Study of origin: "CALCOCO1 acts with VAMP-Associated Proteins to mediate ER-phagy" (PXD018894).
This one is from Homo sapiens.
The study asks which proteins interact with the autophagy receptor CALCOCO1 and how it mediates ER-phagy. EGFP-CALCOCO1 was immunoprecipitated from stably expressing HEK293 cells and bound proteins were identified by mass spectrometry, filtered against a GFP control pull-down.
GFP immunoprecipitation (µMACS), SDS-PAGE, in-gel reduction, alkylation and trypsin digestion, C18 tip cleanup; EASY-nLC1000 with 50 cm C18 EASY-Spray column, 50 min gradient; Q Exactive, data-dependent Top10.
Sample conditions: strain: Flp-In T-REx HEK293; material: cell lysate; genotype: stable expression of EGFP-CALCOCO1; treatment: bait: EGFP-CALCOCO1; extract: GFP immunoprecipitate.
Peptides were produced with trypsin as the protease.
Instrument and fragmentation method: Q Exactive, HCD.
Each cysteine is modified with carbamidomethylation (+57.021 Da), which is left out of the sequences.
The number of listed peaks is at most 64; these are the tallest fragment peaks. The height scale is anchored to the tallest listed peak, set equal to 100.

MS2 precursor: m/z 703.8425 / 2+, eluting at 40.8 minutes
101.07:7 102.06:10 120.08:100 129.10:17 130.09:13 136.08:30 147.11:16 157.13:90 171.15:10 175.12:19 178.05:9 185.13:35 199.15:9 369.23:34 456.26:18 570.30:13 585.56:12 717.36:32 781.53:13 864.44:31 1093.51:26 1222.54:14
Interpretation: ALENDFFNSPPR
Match probability: 99%
Elemental formula: C63H91N17O20
Theoretical neutral mass: 1405.6626 Da
Mass error: +5.6 ppm
Explained intensity: 76%
Measured neutral mass: 1405.670 Da
Order taken from the database: A1-L2, N4-D5
Peak labels:
Imm-F: 120.08
a(2): 157.13
b(2): 185.13
y(3): 369.23
y(6): 717.36
y(7): 864.44
y(9): 1093.51
y(1): 175.12
y(4): 456.26
y(10): 1222.54
y(5): 570.30
Imm-E: 102.06